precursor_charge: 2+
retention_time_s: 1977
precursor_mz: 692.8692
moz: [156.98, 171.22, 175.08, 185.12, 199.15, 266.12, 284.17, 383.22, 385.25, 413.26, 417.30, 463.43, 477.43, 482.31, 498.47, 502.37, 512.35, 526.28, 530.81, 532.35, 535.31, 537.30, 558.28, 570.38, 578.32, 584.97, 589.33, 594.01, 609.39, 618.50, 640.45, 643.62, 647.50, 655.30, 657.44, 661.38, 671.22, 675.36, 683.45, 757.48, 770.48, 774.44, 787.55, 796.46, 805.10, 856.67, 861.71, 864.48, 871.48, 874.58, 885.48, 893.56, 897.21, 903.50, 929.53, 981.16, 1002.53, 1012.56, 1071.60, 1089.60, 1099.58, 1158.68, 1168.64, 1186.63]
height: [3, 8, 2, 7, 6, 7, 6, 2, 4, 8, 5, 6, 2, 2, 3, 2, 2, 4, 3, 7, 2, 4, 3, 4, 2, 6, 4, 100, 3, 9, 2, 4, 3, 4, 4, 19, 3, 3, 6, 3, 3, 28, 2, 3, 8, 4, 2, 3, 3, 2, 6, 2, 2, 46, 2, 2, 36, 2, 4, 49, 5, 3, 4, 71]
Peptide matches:
- VVPSVELEDIER [99%]
Mods: none; Molecular formula: C60H101N15O22; Calculated mass: 1383.7246 Da; Error: -0.5 ppm; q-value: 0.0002
Fragment ions:
  594.01 y10++
  1186.63 y10
  1089.60 y9
  903.50 y7
  1002.53 y8
  774.44 y6
  661.38 y5
  171.22 a2
  532.35 y4
  885.48 y7-H2O
  199.15 b2
  417.30 y3
  1071.60 y9-H2O
  1168.64 y10-H2O
  757.48 y6-NH3
  175.08 y1
  482.31 b5
  383.22 b4

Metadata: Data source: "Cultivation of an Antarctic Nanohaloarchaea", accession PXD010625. The proteins were cleaved with trypsin. Mass spectrometer used: Orbitrap Fusion Lumos. Expect fragment mass errors of up to 0.5 m/z.